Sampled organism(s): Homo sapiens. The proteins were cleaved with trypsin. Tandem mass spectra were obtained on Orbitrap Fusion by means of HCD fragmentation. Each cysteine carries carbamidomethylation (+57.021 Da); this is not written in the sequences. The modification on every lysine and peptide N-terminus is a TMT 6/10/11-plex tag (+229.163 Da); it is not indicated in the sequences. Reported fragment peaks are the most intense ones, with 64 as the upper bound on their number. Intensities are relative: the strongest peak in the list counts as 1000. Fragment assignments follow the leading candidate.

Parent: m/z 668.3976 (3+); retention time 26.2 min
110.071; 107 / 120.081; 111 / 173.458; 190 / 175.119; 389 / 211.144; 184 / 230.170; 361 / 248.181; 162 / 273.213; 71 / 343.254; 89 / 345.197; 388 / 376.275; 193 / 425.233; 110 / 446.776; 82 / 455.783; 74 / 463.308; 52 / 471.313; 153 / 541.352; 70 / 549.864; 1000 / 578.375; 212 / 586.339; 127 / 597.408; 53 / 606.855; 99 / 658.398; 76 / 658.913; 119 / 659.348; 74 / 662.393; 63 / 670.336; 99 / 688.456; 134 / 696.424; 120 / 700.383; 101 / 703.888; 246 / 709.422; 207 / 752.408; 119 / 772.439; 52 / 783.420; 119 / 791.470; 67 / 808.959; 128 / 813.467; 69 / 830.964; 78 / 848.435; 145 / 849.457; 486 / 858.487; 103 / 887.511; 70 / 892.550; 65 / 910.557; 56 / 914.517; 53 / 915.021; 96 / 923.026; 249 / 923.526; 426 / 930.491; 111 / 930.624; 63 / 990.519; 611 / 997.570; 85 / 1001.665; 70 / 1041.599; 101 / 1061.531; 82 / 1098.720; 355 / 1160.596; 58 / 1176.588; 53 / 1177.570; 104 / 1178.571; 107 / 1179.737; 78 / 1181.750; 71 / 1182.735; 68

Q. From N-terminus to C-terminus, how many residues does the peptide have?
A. The peptide has 13 residues.

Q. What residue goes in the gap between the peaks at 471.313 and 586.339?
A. Observed 115.026, residue mass 115.027, matched to aspartate (D).

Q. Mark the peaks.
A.
- 120.08: imm F
- 175.12: y1
- 230.17: whole tag
- 343.25: b1
- 471.31: b2
- 578.38: y8++
- 586.34: b3
- 597.41: y5
- 662.39: parent-H2O+++
- 703.89: b8++
- 709.42: y10++
- 752.41: b9++
- 808.96: b10++
- 830.96: y12++
- 848.44: b5
- 858.49: b11++

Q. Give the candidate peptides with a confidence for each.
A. LQDFDKSNPIVLR, probability 99%
Probably co-isolated: DPNNLFMVR (2+), giving b4 670.34, b5 783.42, b6 930.49, y8 990.52, b7 1061.53, b8 1160.60